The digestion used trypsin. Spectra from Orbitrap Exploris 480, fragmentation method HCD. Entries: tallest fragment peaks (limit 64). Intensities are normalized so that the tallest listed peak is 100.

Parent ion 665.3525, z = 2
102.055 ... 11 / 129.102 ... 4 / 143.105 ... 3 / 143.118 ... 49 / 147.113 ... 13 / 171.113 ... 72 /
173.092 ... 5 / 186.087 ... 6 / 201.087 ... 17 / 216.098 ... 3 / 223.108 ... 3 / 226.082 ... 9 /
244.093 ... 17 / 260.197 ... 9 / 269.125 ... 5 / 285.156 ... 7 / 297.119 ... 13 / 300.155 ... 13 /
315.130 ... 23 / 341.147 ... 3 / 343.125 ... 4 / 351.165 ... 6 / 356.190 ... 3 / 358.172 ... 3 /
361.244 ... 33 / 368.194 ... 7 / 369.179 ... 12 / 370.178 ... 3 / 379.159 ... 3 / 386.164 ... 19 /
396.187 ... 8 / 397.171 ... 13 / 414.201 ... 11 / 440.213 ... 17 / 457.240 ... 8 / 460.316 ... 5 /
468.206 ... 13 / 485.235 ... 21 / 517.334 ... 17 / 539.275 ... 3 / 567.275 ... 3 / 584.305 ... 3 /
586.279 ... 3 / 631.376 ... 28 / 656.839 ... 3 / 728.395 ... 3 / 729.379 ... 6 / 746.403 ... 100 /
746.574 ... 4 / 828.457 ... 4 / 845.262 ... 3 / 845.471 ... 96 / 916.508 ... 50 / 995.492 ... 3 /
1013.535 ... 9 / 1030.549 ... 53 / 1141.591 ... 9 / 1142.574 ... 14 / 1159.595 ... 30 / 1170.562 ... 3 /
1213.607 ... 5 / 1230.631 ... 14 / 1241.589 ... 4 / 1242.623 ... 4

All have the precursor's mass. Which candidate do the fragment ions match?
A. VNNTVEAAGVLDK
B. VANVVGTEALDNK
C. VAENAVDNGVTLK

Answer: C (VAENAVDNGVTLK).

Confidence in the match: 0.99
Assignments: y1 147.11, y2 260.20, y3 361.24, y4 460.32, y5 517.33, y6 631.38, y7 746.40, y8 845.47, y9 916.51, y10 1030.55, y11 1159.60, y12 1230.63, b2 171.11, b3 300.16, b4 414.20, b5 485.24, b6 584.31, y1-H2O 129.10, y7-H2O 728.40, y7-NH3 729.38, y11-H2O 1141.59, y11-NH3 1142.57, y12-NH3 1213.61, b4-H2O 396.19, b4-NH3 397.17, b5-NH3 468.21, b6-NH3 567.28, a2 143.12, a5 457.24, parent-NH3++ 656.84, int. AE-CO 173.09, int. NA 186.09, int. AE 201.09, int. EN-CO 216.10, int. EN-H2O 226.08, int. EN 244.09, int. NAV 285.16, int. AEN-H2O 297.12, int. AEN 315.13, int. AENA 386.16, Imm-E 102.06